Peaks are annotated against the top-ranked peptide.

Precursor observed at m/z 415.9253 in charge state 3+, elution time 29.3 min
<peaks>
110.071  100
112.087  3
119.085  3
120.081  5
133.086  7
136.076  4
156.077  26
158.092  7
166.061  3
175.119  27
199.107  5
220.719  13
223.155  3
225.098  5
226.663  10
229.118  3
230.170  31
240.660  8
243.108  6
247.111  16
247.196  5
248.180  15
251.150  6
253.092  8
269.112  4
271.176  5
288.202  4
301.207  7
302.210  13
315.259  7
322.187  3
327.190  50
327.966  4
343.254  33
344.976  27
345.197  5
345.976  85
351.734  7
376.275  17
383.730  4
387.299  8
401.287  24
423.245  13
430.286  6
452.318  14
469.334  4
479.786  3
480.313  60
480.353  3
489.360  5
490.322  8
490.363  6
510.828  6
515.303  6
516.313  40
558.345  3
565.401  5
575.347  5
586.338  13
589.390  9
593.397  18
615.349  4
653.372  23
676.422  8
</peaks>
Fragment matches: 110.071 -> imm H; 480.313 -> b2+; 327.190 -> y5++; 516.313 -> y4+; 343.254 -> b1+; 230.170 -> cleaved tag; 175.119 -> y1+; 401.287 -> y3+; 653.372 -> y5+; 593.397 -> b3+; 452.318 -> a2+; 423.245 -> b5++; 240.660 -> b2++; 253.092 -> internal HD; 158.092 -> y1-NH3+; 315.259 -> a1+; 251.150 -> internal HI; 225.098 -> internal HD-CO; 271.176 -> y2-NH3+; 565.401 -> a3+; 288.202 -> y2+; 383.730 -> y6++; 223.155 -> internal HI-CO; 112.087 -> imm R-NH3; 479.786 -> b6++; 229.118 -> internal DL
Possible sequences:
1) (tmt)-LHIHDLLR	99%
Chemical formula: C54[13C]4H97N16[15N]O13 | Precursor error: -1.3 ppm | Explained intensity: 57% | Cleavages seen: 7 of 7 | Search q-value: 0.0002 | Order not shown by the fragments: none

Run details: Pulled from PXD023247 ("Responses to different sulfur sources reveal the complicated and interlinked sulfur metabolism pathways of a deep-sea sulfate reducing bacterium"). The sample was obtained from Oceanidesulfovibrio marinus. Recorded for this sample: run type: fraction series; strain: CS1; material: cells. Protease: trypsin. Measured on Q Exactive Plus (HCD).